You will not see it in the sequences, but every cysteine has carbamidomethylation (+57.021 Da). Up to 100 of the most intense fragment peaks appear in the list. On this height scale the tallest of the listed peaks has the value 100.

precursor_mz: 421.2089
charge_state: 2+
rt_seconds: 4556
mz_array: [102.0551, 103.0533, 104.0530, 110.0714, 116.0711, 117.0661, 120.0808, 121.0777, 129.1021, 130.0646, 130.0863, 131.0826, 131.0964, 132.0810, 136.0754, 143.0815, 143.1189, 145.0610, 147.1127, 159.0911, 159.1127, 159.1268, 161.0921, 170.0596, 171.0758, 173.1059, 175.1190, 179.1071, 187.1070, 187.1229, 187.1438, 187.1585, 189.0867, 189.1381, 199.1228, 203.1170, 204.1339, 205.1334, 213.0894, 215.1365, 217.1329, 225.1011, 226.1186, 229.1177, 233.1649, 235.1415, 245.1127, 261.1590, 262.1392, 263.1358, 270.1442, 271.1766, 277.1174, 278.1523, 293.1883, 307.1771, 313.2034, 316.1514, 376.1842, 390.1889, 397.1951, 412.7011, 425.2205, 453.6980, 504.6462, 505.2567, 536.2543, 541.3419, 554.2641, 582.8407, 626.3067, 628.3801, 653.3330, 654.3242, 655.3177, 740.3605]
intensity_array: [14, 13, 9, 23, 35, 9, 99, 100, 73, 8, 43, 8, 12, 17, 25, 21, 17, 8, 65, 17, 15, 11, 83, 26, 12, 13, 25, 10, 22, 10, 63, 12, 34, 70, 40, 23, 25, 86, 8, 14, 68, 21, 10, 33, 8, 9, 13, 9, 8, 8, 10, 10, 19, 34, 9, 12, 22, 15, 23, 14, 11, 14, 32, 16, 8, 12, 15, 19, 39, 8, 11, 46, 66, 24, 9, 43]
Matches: {"TSVEFMK": "high, 99%"}
PTMs: none | Molecular formula: C37H60N8O12S | Calculated monoisotopic mass: 840.4051 Da | Precursor mass error: -2.2 ppm | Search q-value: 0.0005 | From protein: Phospholipase D (LOC112287898, A9S9E2) | Neutral mass: 840.403 Da | Residues whose order the peaks leave open: none
Fragment assignments: 147.11: y1+; 278.15: y2+; 425.22: y3+; 554.26: y4+; 653.33: y5+; 740.36: y6+; 189.09: b2+; 129.10: y1-H2O+; 130.09: y1-NH3+; 536.25: y4-H2O+; 171.08: b2-H2O+; 270.14: b3-H2O+; 161.09: a2+; 316.15: SVE internal; 376.18: VEF internal; 102.06: Imm-E; 104.05: Imm-M; 120.08: Imm-F

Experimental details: Material from Physcomitrium patens was analysed. The study asks how loss of the plastid/mitochondrial glutathione reductase GR1 affects the moss proteome and redox balance. Wild-type background (redox sensor line) and gr1 knockout protonema were metabolically labelled with 15N and mixed, under low light or after 1 h of high light, with one label swap per light condition. Sample details: material: protonema; treatment: high light; time: 1 h; mixed genotypes: wild type background (plastid roGFP2 sensor line) and gr1 knockout. Cleaved with trypsin. Peptides were fragmented with HCD and the spectra were recorded on Q Exactive.